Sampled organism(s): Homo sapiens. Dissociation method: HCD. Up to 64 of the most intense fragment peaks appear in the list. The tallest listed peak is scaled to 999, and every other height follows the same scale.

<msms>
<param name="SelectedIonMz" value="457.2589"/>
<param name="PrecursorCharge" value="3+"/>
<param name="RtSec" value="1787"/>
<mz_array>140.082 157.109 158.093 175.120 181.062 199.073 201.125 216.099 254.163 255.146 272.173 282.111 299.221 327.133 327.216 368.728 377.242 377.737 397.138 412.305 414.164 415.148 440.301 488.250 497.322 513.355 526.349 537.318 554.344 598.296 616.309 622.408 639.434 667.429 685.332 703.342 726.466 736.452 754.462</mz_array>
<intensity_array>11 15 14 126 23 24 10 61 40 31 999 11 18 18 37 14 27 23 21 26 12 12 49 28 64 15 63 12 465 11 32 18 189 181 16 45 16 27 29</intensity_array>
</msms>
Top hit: RAVLGGLSQTDPR [confident, 99%]
Formula: C57H100N20O19
Calculated monoisotopic mass: 1368.7474 Da
Matched intensity: 93%
Bonds covered: 9 of 12
Taxon: Homo sapiens
Order not fixed by the main ion series: R1-V3, T10-D11
Marked peaks: y2 = 272.17, b6 = 554.34, a7 = 639.43, b7 = 667.43, y1 = 175.12, b5 = 497.32, a6 = 526.35, internal-SQ = 216.10, b4 = 440.30, y6 = 703.34, y2-H2O = 254.16, b3 = 327.22, y5 = 616.31, y2-NH3 = 255.15, b8 = 754.46, y4 = 488.25, b8-H2O = 736.45, a4 = 412.31, b8^2 = 377.74, a3 = 299.22, a8 = 726.47, y6-H2O = 685.33, y1-H2O = 157.11, b8-H2O^2 = 368.73, y1-NH3 = 158.09, b6-NH3 = 537.32, y5-H2O = 598.30, internal-LS = 201.13